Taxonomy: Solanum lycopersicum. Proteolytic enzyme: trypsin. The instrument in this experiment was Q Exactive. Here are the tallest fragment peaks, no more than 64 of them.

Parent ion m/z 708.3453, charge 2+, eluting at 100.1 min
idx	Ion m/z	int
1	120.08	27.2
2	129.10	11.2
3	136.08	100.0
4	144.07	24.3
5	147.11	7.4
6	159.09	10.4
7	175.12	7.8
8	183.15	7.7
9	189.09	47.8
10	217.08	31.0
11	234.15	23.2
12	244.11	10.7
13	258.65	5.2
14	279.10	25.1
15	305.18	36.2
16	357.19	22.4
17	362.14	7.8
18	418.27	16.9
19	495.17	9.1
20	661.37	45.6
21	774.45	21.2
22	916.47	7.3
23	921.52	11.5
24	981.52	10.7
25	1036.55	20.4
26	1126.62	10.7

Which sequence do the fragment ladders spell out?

The 2+ precursor ion, m/z 708.3453, has neutral mass 1414.676 Da.

Take water plus a proton (19.018) as the start and read the y series from the C-terminus:
y1 147.11: +128.09 = K
y2 234.15: +87.04 = S
y3 305.18: +71.03 = A
y4 418.27: +113.09 = L/I
y6 661.37: +243.10 = a gap that could be D + Q, or E + N, or G + W
y7 774.45: +113.08 = L/I
y8 921.52: +147.07 = F
y9 1036.55: +115.03 = D
Gap between the last y ion and the whole peptide (MH+): 379.13 = a stretch of undetermined residues

b ions, from the N-terminus, starting at a proton (1.007):
b2 217.08: +216.07 = a gap that could be D + T, or E + S
b4 495.17: +278.09 = a gap that could be D + Y, or F + M, or M + M(+15.99)

b 217.08 plus y 1036.55 differs from the neutral mass plus two protons by 163.06 = Y

Result: [216.07]YDFL[243.10]LASK, incomplete where a mass is shown. L = Leu or Ile.

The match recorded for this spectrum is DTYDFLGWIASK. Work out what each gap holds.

The gap of 216.07 is DT, calculated 216.075.
The gap of 243.10 is GW, calculated 243.101.
Total: 1414.677 Da calculated, 1414.676 Da from the precursor.

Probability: 99%
Fragment assignments: immonium F 120.08, y1-18 129.10, immonium Y 136.08, y1 147.11, immonium W 159.09, a2 189.09, b2 217.08, y2 234.15, internal-GW 244.11, internal-YD 279.10, y3 305.18, internal-LGW 357.19, b3-18 362.14, y4 418.27, b4 495.17, y6 661.37, y7 774.45, y8 921.52, y9 1036.55